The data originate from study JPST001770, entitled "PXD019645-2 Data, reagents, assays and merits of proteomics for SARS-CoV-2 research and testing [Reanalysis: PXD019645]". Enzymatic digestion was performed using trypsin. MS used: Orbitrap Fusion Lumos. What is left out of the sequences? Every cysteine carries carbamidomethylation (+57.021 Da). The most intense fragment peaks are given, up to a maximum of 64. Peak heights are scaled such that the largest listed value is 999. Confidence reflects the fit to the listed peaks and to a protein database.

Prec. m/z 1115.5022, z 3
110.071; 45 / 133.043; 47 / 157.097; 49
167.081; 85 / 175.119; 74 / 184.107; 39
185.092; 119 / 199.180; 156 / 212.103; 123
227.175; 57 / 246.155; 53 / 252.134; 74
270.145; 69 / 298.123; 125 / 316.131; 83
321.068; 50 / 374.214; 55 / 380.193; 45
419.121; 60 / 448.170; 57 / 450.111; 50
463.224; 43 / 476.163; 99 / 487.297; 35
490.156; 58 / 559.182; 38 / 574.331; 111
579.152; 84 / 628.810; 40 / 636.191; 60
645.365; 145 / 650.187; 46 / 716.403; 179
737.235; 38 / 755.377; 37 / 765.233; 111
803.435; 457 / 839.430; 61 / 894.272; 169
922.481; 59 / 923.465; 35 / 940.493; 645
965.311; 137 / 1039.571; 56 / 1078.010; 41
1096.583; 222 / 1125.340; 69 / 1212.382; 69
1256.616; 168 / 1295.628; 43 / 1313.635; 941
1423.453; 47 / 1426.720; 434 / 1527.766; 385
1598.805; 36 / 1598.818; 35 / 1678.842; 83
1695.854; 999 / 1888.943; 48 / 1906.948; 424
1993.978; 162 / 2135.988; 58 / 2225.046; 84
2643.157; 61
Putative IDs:
1) LLPSMCCEEACSPNPATLGCGVHSAASLQAR: very high
Mods: only the fixed ones
Formula: C135H222N42O47S5
Precursor error: -0.8 ppm
Backbone bonds with an ion: 22 of 30
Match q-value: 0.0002
Observed mass: 3343.485 Da
Order taken from the database: P3-C6, C7-E9, A10-C11, P13-N14
Explained peaks:
110.071,imm H
133.043,imm C(cam)
157.097,int GV
167.081,int PS-H2O
175.119,y(1)+
184.107,int PN-CO
185.092,int PS
199.180,a(2)+
212.103,int PN
227.175,b(2)+
246.155,y(2)+
252.134,int PAT-H2O
270.145,int PAT
298.123,int PSM-H2O
316.131,int PSM
321.068,int CC
374.214,y(3)+
380.193,int PNPA
419.121,int CEE
450.111,int CCE
476.163,int PSMC
487.297,y(4)+
490.156,int CEEA
574.331,y(5)+
579.152,int CCEE
628.810,y(12)++
636.191,int PSMCC
645.365,y(6)+
716.403,y(7)+
755.377,y(15)-H2O++
765.233,int PSMCCE
803.435,y(8)+
839.430,y(17)-H2O++
922.481,y(9)-H2O+
923.465,y(9)-NH3+
940.493,y(9)+
1039.571,y(10)+
1096.583,y(11)+
1256.616,y(12)+
1295.628,y(13)-H2O+
1313.635,y(13)+
1426.720,y(14)+
1527.766,y(15)+
1598.805,y(16)+
1678.842,y(17)-NH3+
1695.854,y(17)+
1888.943,y(19)-H2O+
1906.948,y(19)+
1993.978,y(20)+
2135.988,y(21)-H2O+
2225.046,y(22)+
2643.157,y(25)+